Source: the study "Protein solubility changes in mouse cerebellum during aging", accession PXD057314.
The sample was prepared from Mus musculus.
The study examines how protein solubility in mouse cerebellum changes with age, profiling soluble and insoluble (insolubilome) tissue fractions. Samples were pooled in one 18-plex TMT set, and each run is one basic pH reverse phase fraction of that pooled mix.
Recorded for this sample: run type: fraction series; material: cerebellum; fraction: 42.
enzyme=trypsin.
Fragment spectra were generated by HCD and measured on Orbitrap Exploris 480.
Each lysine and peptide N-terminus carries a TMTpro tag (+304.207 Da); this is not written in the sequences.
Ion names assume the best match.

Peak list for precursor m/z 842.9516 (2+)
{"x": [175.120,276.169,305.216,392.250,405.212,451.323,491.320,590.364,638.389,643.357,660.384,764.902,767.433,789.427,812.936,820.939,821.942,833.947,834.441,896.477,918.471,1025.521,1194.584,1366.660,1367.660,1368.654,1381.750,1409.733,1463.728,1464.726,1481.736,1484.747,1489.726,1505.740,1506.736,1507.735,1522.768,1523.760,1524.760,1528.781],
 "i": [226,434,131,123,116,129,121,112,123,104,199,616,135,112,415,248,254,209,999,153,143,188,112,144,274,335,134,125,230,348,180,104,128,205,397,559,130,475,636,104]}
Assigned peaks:
  834.44 precursor-NH3^2+
  276.17 y2
  175.12 y1
  833.95 precursor-H2O^2+
  660.38 y5
  1025.52 b6
  896.48 b5
  918.47 y7
  767.43 b4
  305.22 whole tag
  1409.73 b9
  638.39 b3
  392.25 b1
  491.32 b2
  405.21 y3
  789.43 y6
  1194.58 y9
  643.36 y5-NH3
Rank 1: SVFEEEVRETR (very strong, 99%)
PTMs: only the fixed ones | Chemical formula: C66[13C]7H118N18[15N]2O25 | Explained intensity: 38% | Backbone bonds with an ion: 9 of 10 | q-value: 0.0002 | Taxon: Mus musculus